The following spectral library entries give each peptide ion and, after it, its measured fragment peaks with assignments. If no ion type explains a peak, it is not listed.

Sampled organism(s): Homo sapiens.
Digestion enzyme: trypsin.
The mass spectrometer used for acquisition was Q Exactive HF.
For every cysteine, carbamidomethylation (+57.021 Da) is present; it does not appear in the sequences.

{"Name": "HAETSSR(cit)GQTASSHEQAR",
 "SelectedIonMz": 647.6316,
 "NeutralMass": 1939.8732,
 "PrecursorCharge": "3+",
 "peaks": {"209.103": [999, "b2"], "814.381": [819, "y7"], "885.415": [575, "y8"], "727.343": [558, "y6"], "986.465": [530, "y9"], "181.108": [396, "a2"], "1171.546": [341, "y11"], "503.257": [317, "y4"], "640.319": [261, "y5"], "641.959": [227, "precursor-NH3³⁺"], "374.214": [205, "y3"], "613.260": [198, "b6"], "320.135": [197, "b3-H2O"], "175.119": [196, "y1"], "753.317": [195, "b7-NH3"], "586.275": [194, "y11²⁺"], "186.087": [172, "internal GQ"], "338.146": [157, "b3"], "595.247": [123, "b6-H2O"], "526.226": [116, "b5"], "439.195": [114, "b4"], "810.343": [108, "b8-NH3"], "269.124": [105, "internal GQT-H2O"], "158.092": [102, "y1-NH3"], "407.693": [97, "y7²⁺"], "246.156": [96, "y2"], "1114.531": [95, "y10"], "520.226": [89, "b10-NH3²⁺"], "493.737": [87, "y9²⁺"], "827.368": [84, "b8"], "364.178": [77, "y6²⁺"], "938.400": [75, "b9-NH3"], "320.663": [73, "y5²⁺"], "225.099": [59, "internal SH"], "508.218": [59, "b5-H2O"], "287.136": [58, "internal GQT"], "858.382": [56, "y16-NH3²⁺"], "1154.524": [54, "y11-NH3"], "577.766": [52, "y11-NH3²⁺"], "796.374": [50, "y7-H2O"], "709.337": [50, "y6-H2O"], "770.346": [49, "b7"], "405.674": [47, "b8-NH3²⁺"], "173.092": [47, "internal TA"], "443.214": [47, "y8²⁺"], "201.087": [45, "internal AE"]}}
Posterior probability: 0.90

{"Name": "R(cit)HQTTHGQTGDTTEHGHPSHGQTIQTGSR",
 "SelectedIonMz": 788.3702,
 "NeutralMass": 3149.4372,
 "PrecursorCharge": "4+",
 "peaks": {"784.362": [999, "precursor-NH3⁴⁺ isotope"], "784.609": [802, "precursor-NH3⁴⁺ 2nd isotope"], "749.347": [732, "y28⁴⁺ isotope"], "749.596": [539, "y28⁴⁺ 2nd isotope"], "784.116": [531, "precursor-NH3⁴⁺"], "749.099": [413, "y28⁴⁺"], "634.821": [207, "y12²⁺"], "278.125": [188, "b2-NH3"], "1102.508": [126, "y21²⁺"], "1268.639": [125, "y12"], "952.776": [114, "y27³⁺"], "800.392": [101, "y15²⁺"], "910.087": [99, "y26³⁺"], "1051.987": [92, "y20²⁺"], "542.778": [85, "y10²⁺"], "998.463": [76, "y28³⁺"], "842.720": [72, "y24³⁺"], "731.862": [71, "y14²⁺"], "1195.052": [70, "y23²⁺"], "965.958": [68, "y18²⁺"], "644.308": [65, "y18³⁺"], "548.278": [65, "y5"], "783.863": [62, "precursor-H2O⁴⁺"], "797.031": [61, "b22³⁺"], "762.404": [58, "y7"], "295.152": [49, "b2"], "661.371": [48, "y6"], "915.438": [44, "y17²⁺"], "406.183": [42, "b3-NH3"], "864.906": [41, "y16²⁺"], "767.334": [40, "b14-H2O²⁺"], "933.401": [38, "b17-NH3²⁺"], "534.265": [37, "y10-NH3²⁺"]}}
Posterior probability: 0.90

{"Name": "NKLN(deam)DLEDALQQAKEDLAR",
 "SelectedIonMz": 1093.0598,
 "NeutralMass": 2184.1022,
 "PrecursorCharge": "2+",
 "peaks": {"1829.891": [999, "y16"], "1714.881": [892, "y15"], "356.229": [890, "b3"], "1084.552": [856, "precursor-NH3²⁺"], "471.256": [794, "b4"], "1242.684": [781, "y11"], "243.146": [753, "b2"], "359.240": [716, "y3"], "226.119": [624, "b2-NH3"], "1599.839": [602, "y14"], "915.448": [517, "y16²⁺"], "175.119": [498, "y1"], "971.987": [478, "y17²⁺"], "1058.559": [477, "y9"], "1357.711": [473, "y12"], "586.282": [457, "b5"], "338.219": [416, "b3-H2O"], "1486.755": [350, "y13"], "603.314": [329, "y5"], "474.269": [316, "y4"], "802.447": [311, "y7"], "930.504": [310, "y8"], "943.441": [310, "b8"], "1084.057": [291, "precursor-H2O²⁺"], "857.940": [284, "y15²⁺"], "1942.996": [278, "y17"], "1171.650": [268, "y10"], "731.405": [238, "y6"], "1826.864": [177, "b16"], "1127.561": [159, "b10"], "699.372": [144, "b6"], "828.406": [143, "b7"], "1383.671": [142, "b12"], "246.157": [142, "y2"], "1582.798": [125, "b14"], "339.205": [125, "b3-NH3"], "1812.870": [125, "y16-NH3"], "1041.535": [123, "y9-NH3"], "1255.614": [121, "b11"], "454.229": [118, "b4-NH3"], "800.419": [116, "y14²⁺"], "569.259": [102, "b5-NH3"]}}
Posterior probability: 0.99

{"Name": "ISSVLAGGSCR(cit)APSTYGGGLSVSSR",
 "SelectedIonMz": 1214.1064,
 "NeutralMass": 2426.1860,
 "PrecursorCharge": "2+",
 "peaks": {"1267.631": [999, "y13"], "1338.677": [347, "y14"], "819.431": [279, "y9"], "349.183": [247, "y3"], "1856.882": [202, "y19"], "387.224": [196, "b4"], "535.286": [156, "y5"], "175.119": [152, "y1"], "369.214": [151, "b4-H2O"], "270.146": [146, "b3-H2O"], "982.497": [141, "y10"], "1927.901": [125, "y20"], "1839.857": [112, "y19-NH3"], "274.140": [85, "internal SSV"], "262.152": [83, "y2"], "1655.779": [82, "y16"], "1910.877": [81, "y20-NH3"], "762.409": [79, "y8"], "1065.542": [77, "y11-H2O"], "359.232": [72, "a4"], "256.130": [68, "internal APS"], "448.252": [64, "y4"], "1249.626": [58, "y13-H2O"], "705.384": [57, "y7"], "1083.548": [56, "y11"], "341.220": [51, "internal VLAG"], "288.158": [45, "b3"]}}
Posterior probability: 0.90